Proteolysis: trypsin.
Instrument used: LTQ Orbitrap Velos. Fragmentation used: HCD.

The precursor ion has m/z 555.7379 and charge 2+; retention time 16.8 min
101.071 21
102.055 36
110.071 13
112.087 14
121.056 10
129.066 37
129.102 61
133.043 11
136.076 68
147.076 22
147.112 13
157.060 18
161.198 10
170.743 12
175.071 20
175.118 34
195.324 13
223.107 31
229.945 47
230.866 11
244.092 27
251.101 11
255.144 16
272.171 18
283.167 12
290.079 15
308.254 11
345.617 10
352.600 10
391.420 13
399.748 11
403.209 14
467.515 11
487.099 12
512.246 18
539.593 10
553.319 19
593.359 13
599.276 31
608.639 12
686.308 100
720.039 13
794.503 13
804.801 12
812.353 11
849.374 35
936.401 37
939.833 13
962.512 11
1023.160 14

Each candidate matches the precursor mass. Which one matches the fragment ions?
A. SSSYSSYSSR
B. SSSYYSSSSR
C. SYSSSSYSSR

Choice A (SSSYSSYSSR).

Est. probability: 99%
Fragment matches:
175.118 → y1
512.246 → y4
599.276 → y5
686.308 → y6
849.374 → y7
936.401 → y8
175.071 → b2
157.060 → b2-H2O
244.092 → b3-H2O
147.076 → a2
112.087 → imm R-NH3
136.076 → imm Y